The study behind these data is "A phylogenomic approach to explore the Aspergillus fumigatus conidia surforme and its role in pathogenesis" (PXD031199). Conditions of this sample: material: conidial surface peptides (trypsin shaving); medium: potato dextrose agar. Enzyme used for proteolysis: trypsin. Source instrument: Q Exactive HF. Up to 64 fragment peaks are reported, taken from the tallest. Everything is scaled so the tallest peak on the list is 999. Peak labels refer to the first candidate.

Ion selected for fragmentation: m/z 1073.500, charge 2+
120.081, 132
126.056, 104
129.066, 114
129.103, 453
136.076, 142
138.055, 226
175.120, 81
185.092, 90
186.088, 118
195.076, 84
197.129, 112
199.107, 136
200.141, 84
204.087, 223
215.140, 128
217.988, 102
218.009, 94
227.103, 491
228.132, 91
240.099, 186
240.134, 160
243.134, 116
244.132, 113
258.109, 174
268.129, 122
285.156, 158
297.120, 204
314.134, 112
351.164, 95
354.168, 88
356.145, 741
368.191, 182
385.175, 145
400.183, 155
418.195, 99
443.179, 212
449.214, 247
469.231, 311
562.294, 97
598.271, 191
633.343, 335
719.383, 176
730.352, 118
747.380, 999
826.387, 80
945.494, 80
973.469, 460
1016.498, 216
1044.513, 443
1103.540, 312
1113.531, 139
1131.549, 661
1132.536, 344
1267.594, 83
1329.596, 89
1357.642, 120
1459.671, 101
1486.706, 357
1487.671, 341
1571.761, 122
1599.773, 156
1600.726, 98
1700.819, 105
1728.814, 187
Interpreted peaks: 418.195 y4+; 449.214 b3+; 562.294 b4+; 633.343 b5+; 747.380 b6+; 973.469 b8+; 1044.513 b9+; 1131.549 b10+; 1357.642 b12+; 1599.773 b14+; 1728.814 b15+; 400.183 y4-H2O+; 730.352 b6-NH3+; 1113.531 b10-H2O+; 719.383 a6+; 1700.819 a15+; 285.156 int(QGV); 314.134 int(SPE); 356.145 int(PEE); 385.175 int(PEAS); 443.179 int(SPEE); 469.231 int(PEEI); 598.271 int(PEEIE); 136.076 Imm-Y
Suggested sequence: RYEIANPEASPEEIEQGVD
ID confidence: confident, 99%
Could also be: none in contention
Mods: none
Calculated monoisotopic mass: 2144.9862 Da
Bond coverage: 10 of 18
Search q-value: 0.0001
Measured neutral mass: 2144.985 Da